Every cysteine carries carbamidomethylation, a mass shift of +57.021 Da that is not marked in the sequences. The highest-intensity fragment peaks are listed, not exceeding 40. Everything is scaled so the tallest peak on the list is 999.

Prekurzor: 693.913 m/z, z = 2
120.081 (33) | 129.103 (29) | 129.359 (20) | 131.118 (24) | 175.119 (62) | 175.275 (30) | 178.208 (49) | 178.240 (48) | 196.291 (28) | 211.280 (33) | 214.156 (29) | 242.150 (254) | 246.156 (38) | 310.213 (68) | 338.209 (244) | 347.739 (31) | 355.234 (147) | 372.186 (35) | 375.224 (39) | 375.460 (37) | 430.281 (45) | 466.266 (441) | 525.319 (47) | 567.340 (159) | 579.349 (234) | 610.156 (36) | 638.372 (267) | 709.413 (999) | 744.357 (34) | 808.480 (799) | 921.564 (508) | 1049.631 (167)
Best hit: [Gln->pyro-Glu]-QLLQLVAAHLAAR [very high, 99%]
PTMs: cyclisation to pyroglutamate on the N-terminus; Theoretical neutral mass: 1385.8143 Da; Bonds covered: 9 of 12; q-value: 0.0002; Source protein: Protein mahjong isoform X1 (LOC113492348, A0A7E5VBG2)
Explained peaks: y7 = 709.413, y8 = 808.480, y9 = 921.564, b4 = 466.266, y6 = 638.372, internal LQ = 242.150, b3 = 338.209, b5 = 579.349, y10 = 1049.631, y5 = 567.340, internal LLQ = 355.234, a3 = 310.213, y1 = 175.119, y10^2 = 525.319, y4 = 430.281, y2 = 246.156, internal LQ-CO = 214.156

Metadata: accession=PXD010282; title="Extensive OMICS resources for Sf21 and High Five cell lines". Organisms in this study: Spodoptera frugiperda and Trichoplusia ni. Conditions of this sample: strain: High Five; material: cells; extract: tryptic peptides, high pH reversed-phase prefractionated; method: MaxQuant Andromeda peak list, HCD FTMS. Digestion protease: trypsin. Fragment m/z values are singly charged equivalents where a charge could be assigned, and as recorded otherwise.